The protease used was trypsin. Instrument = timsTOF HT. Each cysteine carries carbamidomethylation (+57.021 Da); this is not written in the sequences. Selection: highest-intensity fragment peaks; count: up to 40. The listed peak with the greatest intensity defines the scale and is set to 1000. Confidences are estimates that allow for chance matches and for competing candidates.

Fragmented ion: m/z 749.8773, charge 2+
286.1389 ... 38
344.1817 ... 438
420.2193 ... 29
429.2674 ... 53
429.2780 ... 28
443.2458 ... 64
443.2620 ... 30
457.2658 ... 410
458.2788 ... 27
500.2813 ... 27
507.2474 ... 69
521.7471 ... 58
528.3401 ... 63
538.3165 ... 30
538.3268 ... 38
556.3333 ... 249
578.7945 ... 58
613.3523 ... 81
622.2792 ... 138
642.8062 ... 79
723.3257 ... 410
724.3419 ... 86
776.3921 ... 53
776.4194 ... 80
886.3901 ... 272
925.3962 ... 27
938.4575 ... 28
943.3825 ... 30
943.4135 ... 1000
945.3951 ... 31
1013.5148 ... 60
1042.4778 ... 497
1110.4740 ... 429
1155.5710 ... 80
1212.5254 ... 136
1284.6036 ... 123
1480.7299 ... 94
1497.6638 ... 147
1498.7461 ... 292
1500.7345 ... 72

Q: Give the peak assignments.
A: {"420.2193": "y(4)", "507.2474": "y(5)", "622.2792": "y(6)", "723.3257": "y(7)", "886.3901": "y(8)", "943.4135": "y(9)", "1042.4778": "y(10)", "521.7471": "y(10)++", "1155.5710": "y(11)", "1284.6036": "y(12)", "642.8062": "y(12)++", "344.1817": "b(3)", "457.2658": "b(4)", "556.3333": "b(5)", "613.3523": "b(6)", "776.4194": "b(7)", "925.3962": "y(9)-H2O", "538.3268": "b(5)-H2O", "429.2674": "a(4)", "528.3401": "a(5)", "1498.7461": "precursor"}

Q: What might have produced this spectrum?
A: TIEIVGYTDSTGSR
Estimated confidence: secure
Lower-ranked matches: nothing close

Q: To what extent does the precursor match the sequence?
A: Calculation gives m/z 749.8728, hence an error of +6.0 ppm.